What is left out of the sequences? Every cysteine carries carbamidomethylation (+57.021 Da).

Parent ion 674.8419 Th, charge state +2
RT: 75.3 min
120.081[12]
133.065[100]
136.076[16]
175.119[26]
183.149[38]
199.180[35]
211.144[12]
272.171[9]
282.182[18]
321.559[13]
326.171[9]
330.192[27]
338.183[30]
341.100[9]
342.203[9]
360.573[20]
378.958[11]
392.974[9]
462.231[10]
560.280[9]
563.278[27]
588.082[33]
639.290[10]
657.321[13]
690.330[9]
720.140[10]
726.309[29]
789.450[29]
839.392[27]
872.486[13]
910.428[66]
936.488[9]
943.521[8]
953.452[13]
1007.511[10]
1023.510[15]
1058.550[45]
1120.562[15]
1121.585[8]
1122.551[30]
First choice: IDPIALSGEDYR
Est. probability: 99%
Modifications: none
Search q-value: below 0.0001
Protein match: Mycothione reductase (mtr, P9WHH3)
Residues: 88-99
Protein's organism: Mycobacterium tuberculosis
Stretches of unproven order: I1-D2, S7-D10
Explained peaks:
immonium Y 136.08
y1+ 175.12
int PIA 282.18
b3+ 326.17
y2+ 338.18
y6+ 726.31
y7+ 839.39
y8+ 910.43
y9+ 1023.51
y10+ 1120.56
Likely interfering peptide: IIDAM(+15.99)ILTTGER (2+, m/z 674.86): b3+ 342.20, y4+ 462.23, y5+ 563.28, y7+ 789.45, y8+ 936.49, y10+ 1122.55

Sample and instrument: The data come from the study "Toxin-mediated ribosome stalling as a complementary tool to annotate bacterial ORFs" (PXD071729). Sample species: Mycobacterium tuberculosis H37Rv. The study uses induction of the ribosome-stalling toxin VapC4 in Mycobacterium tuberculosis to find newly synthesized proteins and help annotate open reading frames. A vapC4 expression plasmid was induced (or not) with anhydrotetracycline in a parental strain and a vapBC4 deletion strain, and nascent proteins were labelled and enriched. The sample was digested using trypsin. MS/MS acquired on Orbitrap Eclipse.